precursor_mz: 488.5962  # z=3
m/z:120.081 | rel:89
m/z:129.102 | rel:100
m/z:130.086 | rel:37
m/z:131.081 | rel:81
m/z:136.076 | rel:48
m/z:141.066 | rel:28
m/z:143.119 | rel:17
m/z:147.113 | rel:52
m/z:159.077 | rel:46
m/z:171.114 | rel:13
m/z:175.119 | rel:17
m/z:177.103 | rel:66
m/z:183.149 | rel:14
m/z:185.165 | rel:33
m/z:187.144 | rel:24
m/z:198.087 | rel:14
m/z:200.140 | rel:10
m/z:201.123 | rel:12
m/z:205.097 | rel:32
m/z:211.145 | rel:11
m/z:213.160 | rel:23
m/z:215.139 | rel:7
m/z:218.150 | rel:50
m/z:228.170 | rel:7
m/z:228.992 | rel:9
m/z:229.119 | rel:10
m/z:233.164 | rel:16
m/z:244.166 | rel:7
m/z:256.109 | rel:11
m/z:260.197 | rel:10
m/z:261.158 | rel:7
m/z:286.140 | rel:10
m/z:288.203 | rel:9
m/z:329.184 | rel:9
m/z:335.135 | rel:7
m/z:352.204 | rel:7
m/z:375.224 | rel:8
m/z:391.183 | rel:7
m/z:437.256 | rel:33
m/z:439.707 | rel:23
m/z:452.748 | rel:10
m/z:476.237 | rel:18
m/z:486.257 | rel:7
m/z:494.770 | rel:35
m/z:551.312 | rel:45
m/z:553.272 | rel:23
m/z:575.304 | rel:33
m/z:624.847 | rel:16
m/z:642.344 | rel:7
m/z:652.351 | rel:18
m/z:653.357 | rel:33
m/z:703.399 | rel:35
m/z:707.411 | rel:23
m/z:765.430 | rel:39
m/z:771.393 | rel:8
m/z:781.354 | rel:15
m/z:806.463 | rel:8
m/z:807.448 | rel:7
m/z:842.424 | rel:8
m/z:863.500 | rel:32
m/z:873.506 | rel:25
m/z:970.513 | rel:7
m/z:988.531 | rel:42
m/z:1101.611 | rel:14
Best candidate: GTGFLDGLKVEEAK
Chance of being right: 0.99
Modifications: none
Precursor error: +0.0 ppm
Matched intensity: 64%
Cleavages seen: 9 of 13
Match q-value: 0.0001
Fragment annotation:
129.10	y(1)-H2O
120.08	immonium F
131.08	a(2)
177.10	int GF-CO
147.11	y(1)
218.15	y(2)
159.08	b(2)
551.31	y(10)++
130.09	y(1)-NH3
703.40	y(6)
653.36	y(12)++
575.30	y(5)
437.26	y(8)++
205.10	int GF
141.07	b(2)-H2O
873.51	y(8)
476.24	y(4)
143.12	int GL-CO
624.85	y(11)++
233.16	int FL-CO
198.09	b(3)-H2O
1101.61	y(10)
171.11	int GL
201.12	y(2)-NH3
229.12	int LD
286.14	int LDG
200.14	y(2)-H2O
329.18	y(3)-H2O
486.26	int KVEE
352.20	y(6)++
970.51	y(9)-H2O
228.17	int KV
261.16	int FL

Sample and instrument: Recorded for this sample: organism: Metallosphaera javensis; material: whole cells; treatment: none (host monoculture). Proteins were digested with trypsin. Fragment spectra were generated by HCD and measured on Orbitrap Exploris 480.